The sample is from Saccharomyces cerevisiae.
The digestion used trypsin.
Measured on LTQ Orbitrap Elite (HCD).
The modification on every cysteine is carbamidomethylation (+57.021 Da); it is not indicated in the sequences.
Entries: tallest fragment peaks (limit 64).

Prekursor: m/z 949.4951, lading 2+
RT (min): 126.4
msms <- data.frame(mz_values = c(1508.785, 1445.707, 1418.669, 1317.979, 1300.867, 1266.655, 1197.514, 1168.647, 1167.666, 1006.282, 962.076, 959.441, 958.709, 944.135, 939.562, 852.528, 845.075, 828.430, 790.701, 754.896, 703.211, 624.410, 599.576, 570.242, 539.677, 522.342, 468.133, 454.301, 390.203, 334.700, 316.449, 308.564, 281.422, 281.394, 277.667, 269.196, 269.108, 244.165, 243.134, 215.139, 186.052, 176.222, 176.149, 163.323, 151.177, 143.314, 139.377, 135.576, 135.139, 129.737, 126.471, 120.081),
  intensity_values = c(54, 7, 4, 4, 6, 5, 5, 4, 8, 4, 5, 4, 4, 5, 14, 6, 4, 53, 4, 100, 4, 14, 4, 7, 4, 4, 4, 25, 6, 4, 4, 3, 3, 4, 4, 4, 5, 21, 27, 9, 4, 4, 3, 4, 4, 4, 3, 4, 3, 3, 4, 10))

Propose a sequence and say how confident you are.
ELFPDEK[Succinyl]SDIGIPLPK, 99%

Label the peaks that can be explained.
y13^2+ 754.90
y13 1508.79
y14^2+ 828.43
b2 243.13
y4 454.30
y2 244.17
y9 939.56
y6 624.41
imm(F) 120.08
a2 215.14
y10 1167.67
int(PDEK[Succinyl]) 570.24
b3 390.20
y8 852.53
b7 959.44

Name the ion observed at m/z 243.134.
At m/z 243.134: b2, corresponding to the first 2 residues (EL), charge 1+.

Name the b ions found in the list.
b2, b3 and b7.